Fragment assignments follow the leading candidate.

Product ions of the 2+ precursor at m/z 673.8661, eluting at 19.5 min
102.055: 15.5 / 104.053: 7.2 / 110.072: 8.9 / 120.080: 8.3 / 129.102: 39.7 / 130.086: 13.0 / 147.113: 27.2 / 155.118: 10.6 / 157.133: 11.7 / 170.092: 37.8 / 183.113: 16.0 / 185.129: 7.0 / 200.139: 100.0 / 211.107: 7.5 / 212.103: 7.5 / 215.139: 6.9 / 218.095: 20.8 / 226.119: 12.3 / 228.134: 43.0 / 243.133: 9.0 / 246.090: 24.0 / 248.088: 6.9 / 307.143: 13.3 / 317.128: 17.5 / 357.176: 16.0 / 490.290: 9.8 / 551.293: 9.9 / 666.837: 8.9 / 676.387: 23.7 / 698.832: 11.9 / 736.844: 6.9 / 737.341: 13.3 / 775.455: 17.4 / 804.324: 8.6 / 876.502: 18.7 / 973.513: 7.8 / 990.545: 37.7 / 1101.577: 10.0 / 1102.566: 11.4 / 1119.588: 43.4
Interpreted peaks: 147.113 -> y1 | 490.290 -> y4 | 676.387 -> y5 | 775.455 -> y6 | 876.502 -> y7 | 990.545 -> y8 | 1119.588 -> y9 | 228.134 -> b2 | 357.176 -> b3 | 129.102 -> y1-H2O | 130.086 -> y1-NH3 | 973.513 -> y8-NH3 | 1101.577 -> y9-H2O | 1102.566 -> y9-NH3 | 551.293 -> y9-H2O 2+ | 211.107 -> b2-NH3 | 200.139 -> a2 | 215.139 -> int TI | 243.133 -> int LE | 102.055 -> imm. E
Proposed sequence: NLENTVK(cm)ETIK (75%)

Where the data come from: Proteolytic enzyme: trypsin. Measured on Orbitrap Exploris 480.